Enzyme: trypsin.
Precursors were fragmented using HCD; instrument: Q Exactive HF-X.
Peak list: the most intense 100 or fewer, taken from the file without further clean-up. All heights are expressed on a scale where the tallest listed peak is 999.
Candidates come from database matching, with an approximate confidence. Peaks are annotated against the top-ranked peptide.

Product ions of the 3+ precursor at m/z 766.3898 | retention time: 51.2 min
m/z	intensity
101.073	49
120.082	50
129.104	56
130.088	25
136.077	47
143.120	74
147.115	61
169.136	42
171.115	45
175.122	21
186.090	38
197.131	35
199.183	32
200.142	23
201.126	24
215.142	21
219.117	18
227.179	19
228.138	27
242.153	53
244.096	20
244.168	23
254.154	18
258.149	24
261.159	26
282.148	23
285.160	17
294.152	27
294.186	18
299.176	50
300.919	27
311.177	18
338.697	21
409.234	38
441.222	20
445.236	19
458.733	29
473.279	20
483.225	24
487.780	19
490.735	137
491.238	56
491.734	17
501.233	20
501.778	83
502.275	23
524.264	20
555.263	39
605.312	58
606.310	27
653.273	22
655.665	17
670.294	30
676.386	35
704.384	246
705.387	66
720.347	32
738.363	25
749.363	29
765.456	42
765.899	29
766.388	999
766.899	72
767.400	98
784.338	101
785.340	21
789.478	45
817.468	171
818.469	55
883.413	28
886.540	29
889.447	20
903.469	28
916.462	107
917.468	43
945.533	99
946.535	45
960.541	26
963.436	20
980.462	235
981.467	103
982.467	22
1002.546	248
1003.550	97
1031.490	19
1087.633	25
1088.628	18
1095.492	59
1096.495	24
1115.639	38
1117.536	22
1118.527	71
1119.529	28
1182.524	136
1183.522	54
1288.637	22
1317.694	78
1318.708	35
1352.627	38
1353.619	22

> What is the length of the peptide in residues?
Length: 20 residues.

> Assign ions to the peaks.
Imm-Q 101.073 | Imm-F 120.082 | y1-H2O 129.104 | y1-NH3 130.088 | Imm-Y 136.077 | GI-CO internal 143.120 | y1 147.115 | PV-CO internal 169.136 | GI internal 171.115 | QG internal 186.090 | PV internal 197.131 | IS internal 201.126 | IQ internal 242.153 | GIS internal 258.149 | y2 294.152 | IQG internal 299.176 | PVN internal 311.177 | b7 2+ 409.234 | y3 441.222 | y8-CH4SO 2+ 458.733 | y8 2+ 490.735 | y8 2+ 13C 491.238 | b9 2+ 501.778 | b9 2+ 13C 502.275 | y4 555.263 | b5 605.312 | b5 13C 606.310 | y5-NH3 653.273 | y5 670.294 | a6 676.386 | b6 704.384 | b6 13C 705.387 | precursor 3+ 766.388 | y6 784.338 | y6 13C 785.340 | b7 817.468 | b7 13C 818.469 | y7 883.413 | y8-CH4SO 916.462 | y8-CH4SO 13C 917.468 | b8 945.533 | b8 13C 946.535 | y8-NH3 963.436 | y8 980.462 | y8 13C 981.467 | y8 13C2 982.467 | b9 1002.546 | b9 13C 1003.550 | y9-CH4SO 1031.490 | a10 1087.633 | a10 13C 1088.628 | y9 1095.492 | y9 13C 1096.495 | b10 1115.639 | y10-CH4SO 1118.527 | y10-CH4SO 13C 1119.529 | y10 1182.524 | y10 13C 1183.522 | y12-CH4SO 1288.637 | b12 1317.694 | b12 13C 1318.708 | y12 1352.627

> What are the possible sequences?
GRDLYVIQGISDPVNDNFM[Oxidation]K
Confidence: 0.99

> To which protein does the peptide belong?
Ribose-phosphate pyrophosphokinase (KII88_07455, A0AB35G0P3, Leuconostoc gelidum), residues 52 to 71 (shared; other genes: 2).

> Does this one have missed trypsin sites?
1 skipped, after R2.

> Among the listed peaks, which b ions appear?
b5, b6, b7, b8, b9, b10 and b12.